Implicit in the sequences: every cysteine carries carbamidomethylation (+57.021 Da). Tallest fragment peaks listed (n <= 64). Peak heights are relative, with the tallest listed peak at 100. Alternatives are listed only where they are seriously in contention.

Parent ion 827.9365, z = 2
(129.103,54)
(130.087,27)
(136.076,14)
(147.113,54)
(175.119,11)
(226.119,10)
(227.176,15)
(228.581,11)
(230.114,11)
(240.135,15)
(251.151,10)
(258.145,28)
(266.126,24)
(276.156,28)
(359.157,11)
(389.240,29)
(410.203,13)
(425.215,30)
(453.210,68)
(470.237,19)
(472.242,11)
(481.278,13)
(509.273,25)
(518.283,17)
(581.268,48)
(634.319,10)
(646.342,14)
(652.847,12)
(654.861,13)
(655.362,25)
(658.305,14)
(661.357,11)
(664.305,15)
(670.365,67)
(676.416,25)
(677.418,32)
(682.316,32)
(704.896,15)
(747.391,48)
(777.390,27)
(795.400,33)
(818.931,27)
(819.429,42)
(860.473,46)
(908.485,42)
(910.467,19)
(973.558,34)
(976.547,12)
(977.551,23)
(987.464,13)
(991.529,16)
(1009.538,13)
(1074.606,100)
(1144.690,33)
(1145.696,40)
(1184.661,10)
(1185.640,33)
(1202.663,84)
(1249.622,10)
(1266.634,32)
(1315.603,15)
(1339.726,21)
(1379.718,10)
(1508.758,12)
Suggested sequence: DSLHQTILTQELEK (very high, 99%)
Matched intensity: 74% | Backbone bonds with an ion: 11 of 13 | From protein: Pericentrin (PCNT, O95613) | Organism: Homo sapiens | Measured neutral mass: 1653.858 Da | Order not fixed by the main ion series: D1-L3
Fragment matches:
147.113  y1
276.156  y2
389.240  y3
518.283  y4
646.342  y5
747.391  y6
860.473  y7
973.558  y8
1074.606  y9
1202.663  y10
1339.726  y11
670.365  y11^2+
453.210  b4
581.268  b5
682.316  b6
795.400  b7
908.485  b8
1009.538  b9
1266.634  b11
1379.718  b12
1508.758  b13
129.103  y1-18
130.087  y1-17
258.145  y2-18
1184.661  y10-18
1185.640  y10-17
661.357  y11-18^2+
664.305  b6-18
777.390  b7-18
991.529  b9-18
425.215  a4
818.931  p-18^2+
819.429  p-17^2+
227.176  internal-IL
230.114  internal-QT
251.151  internal-LH
266.126  internal-HQ
359.157  internal-TQE
472.242  internal-LTQE

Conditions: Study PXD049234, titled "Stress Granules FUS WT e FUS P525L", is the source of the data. Sample origin: Homo sapiens. Proteins were subjected to digestion with trypsin. Mass spectrometer: Orbitrap Exploris 480. Fragmentation method: HCD.